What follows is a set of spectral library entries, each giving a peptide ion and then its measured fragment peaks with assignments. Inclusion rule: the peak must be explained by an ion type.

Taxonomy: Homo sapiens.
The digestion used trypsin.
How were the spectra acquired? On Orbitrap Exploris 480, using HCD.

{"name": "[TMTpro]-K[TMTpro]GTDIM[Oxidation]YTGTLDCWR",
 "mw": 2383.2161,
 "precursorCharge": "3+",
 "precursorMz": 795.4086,
 "data": [[136.076, 39, "imm. Y"], [158.093, 27, "y1-NH3"], [159.092, 29, "imm. W"], [175.119, 76, "y1"], [305.215, 58, "intact tag"], [344.172, 21, "y2-NH3"], [447.181, 12, "y3-NH3"], [464.207, 100, "y3"], [505.810, 68, "b4²⁺"], [562.351, 22, "b5²⁺"], [579.235, 12, "y4"], [692.318, 21, "y5"], [850.389, 39, "y7"], [951.436, 24, "y8"], [1114.497, 27, "y9"], [1197.535, 25, "y10-CH4SO"], [1310.621, 52, "y11-CH4SO"], [1583.712, 16, "y14-CH4SO"]]}
Reliability: 0.99

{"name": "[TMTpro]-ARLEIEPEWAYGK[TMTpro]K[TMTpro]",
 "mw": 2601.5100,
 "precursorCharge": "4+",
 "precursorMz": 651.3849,
 "data": [[136.076, 34, "imm. Y"], [159.092, 78, "imm. W"], [227.103, 19, "EP internal"], [305.215, 57, "intact tag"], [323.225, 18, "b3²⁺"], [376.251, 13, "b1"], [387.744, 15, "b4²⁺"], [451.320, 100, "y1"], [508.806, 26, "b6²⁺"], [552.357, 12, "y4²⁺"], [621.855, 26, "b8²⁺"], [714.894, 16, "b9²⁺"], [750.413, 13, "b10²⁺"], [757.453, 19, "b4-NH3"], [988.613, 15, "a6"], [999.581, 11, "b6-NH3"], [1016.606, 33, "b6"], [1214.707, 15, "a8"], [1242.703, 25, "b8"]]}
Reliability: 0.99

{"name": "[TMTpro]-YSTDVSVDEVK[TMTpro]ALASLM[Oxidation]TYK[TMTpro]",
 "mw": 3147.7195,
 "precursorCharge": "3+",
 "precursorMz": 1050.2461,
 "data": [[136.076, 30, "imm. Y"], [305.215, 79, "intact tag"], [440.282, 36, "a1"], [451.320, 100, "y1"], [468.277, 55, "b1"], [555.309, 21, "b2"], [614.383, 50, "y2"], [715.432, 42, "y3"], [771.384, 92, "b4"], [798.466, 48, "y4-CH4SO"], [870.454, 30, "b5"], [911.553, 20, "y5-CH4SO"], [916.501, 15, "b11²⁺"], [917.003, 30, "b11²⁺ isotope"], [939.476, 13, "b6-H2O"], [952.017, 20, "b12²⁺"], [957.485, 16, "b6"], [998.582, 21, "y6-CH4SO"], [1008.567, 14, "b13²⁺"], [1009.061, 22, "b13²⁺ isotope"], [1038.539, 11, "b7-H2O"], [1044.078, 20, "b14²⁺"], [1056.551, 22, "b7"], [1069.625, 29, "y7-CH4SO"], [1078.599, 11, "b15-H2O²⁺"], [1133.609, 12, "y7"], [1171.578, 34, "b8"], [1182.701, 16, "y8-CH4SO"], [1253.744, 20, "y9-CH4SO"], [1300.625, 23, "b9"], [1399.700, 20, "b10"]]}
Reliability: 0.99

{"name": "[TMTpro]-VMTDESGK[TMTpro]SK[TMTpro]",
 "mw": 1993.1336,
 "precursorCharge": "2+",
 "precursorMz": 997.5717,
 "data": [[305.214, 100, "intact tag"], [376.288, 50, "a1"], [404.283, 56, "b1"], [451.320, 29, "y1"], [538.352, 50, "y2"], [751.396, 57, "b4"], [880.438, 29, "b5"], [1114.710, 48, "y5"], [1243.744, 57, "y6"]]}
Reliability: 0.99